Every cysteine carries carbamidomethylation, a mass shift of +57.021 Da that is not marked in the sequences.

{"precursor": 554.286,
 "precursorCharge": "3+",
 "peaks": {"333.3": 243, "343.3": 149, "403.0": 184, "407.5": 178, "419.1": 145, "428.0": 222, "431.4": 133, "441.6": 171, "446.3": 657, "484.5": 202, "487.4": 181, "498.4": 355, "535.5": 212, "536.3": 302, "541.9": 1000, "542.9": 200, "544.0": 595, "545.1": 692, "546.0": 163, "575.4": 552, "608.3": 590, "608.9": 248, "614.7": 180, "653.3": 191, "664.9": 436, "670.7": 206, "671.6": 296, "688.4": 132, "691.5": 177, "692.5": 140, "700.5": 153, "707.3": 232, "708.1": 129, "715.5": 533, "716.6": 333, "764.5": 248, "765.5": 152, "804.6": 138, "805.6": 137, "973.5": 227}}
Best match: LPLESICCLELTGR
Probability: 90%
Mods: only the fixed ones; Elemental formula: C70H121N19O23S2; Theoretical neutral mass: 1659.8324 Da; Matched intensity: 40%; Measured neutral mass: 1659.836 Da; Residues the ladder does not order: L1-I6, G13-R14
Ion assignments: 333.3 -> y3, 407.5 -> b7++, 446.3 -> y4, 487.4 -> b8++, 544.0 -> b9++, 575.4 -> y5, 608.3 -> b10++, 653.3 -> b6, 664.9 -> b11++, 688.4 -> y6, 715.5 -> b12++, 973.5 -> b8

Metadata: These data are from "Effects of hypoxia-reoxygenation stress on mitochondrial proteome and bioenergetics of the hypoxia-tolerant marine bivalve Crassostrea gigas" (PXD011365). Sample origin: Magallana gigas. Conditions of this sample: material: gill mitochondria; extract: phosphoprotein-enriched mitochondrial proteins. Protein digestion was performed with trypsin. MS2 resolution: low (0.5 m/z tolerance).